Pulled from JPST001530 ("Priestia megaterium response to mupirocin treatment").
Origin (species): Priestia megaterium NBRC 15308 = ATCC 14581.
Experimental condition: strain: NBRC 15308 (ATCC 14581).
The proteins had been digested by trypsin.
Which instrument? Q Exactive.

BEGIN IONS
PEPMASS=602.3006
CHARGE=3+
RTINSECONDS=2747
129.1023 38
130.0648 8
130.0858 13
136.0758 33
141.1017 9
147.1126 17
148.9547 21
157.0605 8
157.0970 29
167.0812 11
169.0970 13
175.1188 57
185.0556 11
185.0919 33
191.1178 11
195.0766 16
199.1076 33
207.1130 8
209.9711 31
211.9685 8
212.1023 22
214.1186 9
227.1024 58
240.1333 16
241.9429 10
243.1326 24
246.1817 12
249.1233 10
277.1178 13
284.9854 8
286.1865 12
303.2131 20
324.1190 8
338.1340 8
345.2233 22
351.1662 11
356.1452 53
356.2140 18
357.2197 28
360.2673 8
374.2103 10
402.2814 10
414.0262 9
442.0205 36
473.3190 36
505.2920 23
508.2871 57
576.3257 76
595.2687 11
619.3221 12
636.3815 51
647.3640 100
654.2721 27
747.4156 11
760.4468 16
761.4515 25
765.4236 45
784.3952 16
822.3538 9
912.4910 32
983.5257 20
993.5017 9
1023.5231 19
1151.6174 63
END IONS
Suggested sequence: SPNPEEPAAFEYAVRK
Confidence in the match: 0.99
Mods: none | Calculated mass: 1803.8792 Da | Error: +0.4 ppm | Share of listed intensity explained: 41% | Cleavages seen: 10 of 15 | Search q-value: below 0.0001 | Protein match: Phosphoglucomutase (pgcA, A0A0B6AJ53) | Protein positions: 277-292 | Residues the ladder does not order: S1-P2, N3-E6, P7-A8
Annotated peaks: y10 1151.6174 | int PEE 356.1452 | y5 636.3815 | y6 765.4236 | y1-H2O 129.1023 | y4 473.3190 | immonium Y 136.0758 | b2 185.0919 | y7 912.4910 | a2 157.0970 | b6 654.2721 | y2 303.2131 | y8 983.5257 | y1 147.1126 | int PAA 240.1333 | y1-NH3 130.0858 | y2-NH3 286.1865 | b2-H2O 167.0812 | int PEEPAA 595.2687 | y6-H2O 747.4156 | y6-H2O²⁺ 374.2103 | y3 402.2814 | b8 822.3538 | int PEE-H2O 338.1340